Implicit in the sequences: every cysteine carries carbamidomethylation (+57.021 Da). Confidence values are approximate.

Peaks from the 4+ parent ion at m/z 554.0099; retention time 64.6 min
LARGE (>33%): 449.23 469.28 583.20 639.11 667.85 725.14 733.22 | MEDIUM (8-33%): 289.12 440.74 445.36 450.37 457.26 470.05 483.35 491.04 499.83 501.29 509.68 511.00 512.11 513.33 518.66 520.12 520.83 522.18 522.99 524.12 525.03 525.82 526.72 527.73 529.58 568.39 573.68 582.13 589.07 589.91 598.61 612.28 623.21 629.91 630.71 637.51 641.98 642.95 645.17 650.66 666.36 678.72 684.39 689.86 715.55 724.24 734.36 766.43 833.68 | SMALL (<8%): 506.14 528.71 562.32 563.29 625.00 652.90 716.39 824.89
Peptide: HGLDNYRGYSLGNW(+31.99)VCAAK
Confidence in the match: high, 85%
Also possible: other (very low, 15%)
Mods: dioxidation on W14; Calculated mass: 2212.0120 Da; Error: -0.7 ppm; Intensity explained: 25%; Cleavages seen: 6 of 18; Protein: Lysozyme C (LYZ, P00698); Precursor neutral mass: 2212.010 Da; Residues the ladder does not order: H1-G8, Y9-L11, G12-N13, A17-K19
Labelled peaks: y3 = 289.12, y4 = 449.23, y4+i = 450.37, b8²⁺ = 457.26, y8²⁺ = 469.28, b11²⁺ = 639.11, b13²⁺ = 724.24, y6 = 766.43, b14²⁺ = 833.68

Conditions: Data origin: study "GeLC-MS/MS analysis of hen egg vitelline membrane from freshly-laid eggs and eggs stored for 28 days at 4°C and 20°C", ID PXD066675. The sample originates from Gallus gallus. Sample details: strain: Lohmann Tradition laying hens; material: egg vitelline membrane; time: 28 days storage; treatment: storage at 20 °C. Digestion was done with trypsin. For these measurements the instrument was LTQ Orbitrap Velos. Fragment masses are of low resolution, good to about 0.5 m/z.